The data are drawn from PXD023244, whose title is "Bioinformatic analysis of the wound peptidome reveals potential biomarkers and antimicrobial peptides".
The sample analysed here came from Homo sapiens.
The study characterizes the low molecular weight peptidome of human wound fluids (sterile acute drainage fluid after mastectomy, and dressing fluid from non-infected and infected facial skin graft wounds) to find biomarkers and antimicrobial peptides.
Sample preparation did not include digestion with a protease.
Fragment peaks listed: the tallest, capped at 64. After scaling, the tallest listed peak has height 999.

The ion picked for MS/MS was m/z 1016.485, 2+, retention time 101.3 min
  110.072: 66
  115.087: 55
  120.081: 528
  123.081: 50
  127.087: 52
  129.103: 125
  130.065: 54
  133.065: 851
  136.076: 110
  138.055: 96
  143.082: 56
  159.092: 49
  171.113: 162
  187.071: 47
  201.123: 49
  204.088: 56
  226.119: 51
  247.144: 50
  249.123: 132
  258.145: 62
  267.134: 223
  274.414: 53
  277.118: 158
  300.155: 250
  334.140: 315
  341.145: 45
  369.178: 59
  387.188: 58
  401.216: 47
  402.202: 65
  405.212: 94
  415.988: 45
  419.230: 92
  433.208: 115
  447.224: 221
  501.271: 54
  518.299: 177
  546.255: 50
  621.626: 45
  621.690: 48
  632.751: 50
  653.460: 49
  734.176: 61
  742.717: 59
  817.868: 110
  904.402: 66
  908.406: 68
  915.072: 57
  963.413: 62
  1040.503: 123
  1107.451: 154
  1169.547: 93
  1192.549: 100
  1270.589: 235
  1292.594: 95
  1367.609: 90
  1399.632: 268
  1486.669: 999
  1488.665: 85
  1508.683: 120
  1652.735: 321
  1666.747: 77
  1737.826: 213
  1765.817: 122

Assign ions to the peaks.
267.13 y2 +FT
1040.50 y10
1169.55 y11 +E
1270.59 y12 +T
1399.63 y13 +E
1486.67 y14 +S
171.11 b2 +LG
300.16 b3 +E
447.22 b4 +F
1292.59 b12
1508.68 b14 +SE
1652.74 b16 +SG
1765.82 b17 +I
249.12 y2-H2O
419.23 y4-H2O
817.87 b16-H2O^2
1737.83 a17
187.07 int GE
247.14 int FV
258.15 int SGI
277.12 int EF
334.14 int GEF
387.19 int ESGI
405.21 int SGIF
433.21 int GEFV
120.08 Imm-F

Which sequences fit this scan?
#1 LGEFVSETESRGSESGIFT - 0.99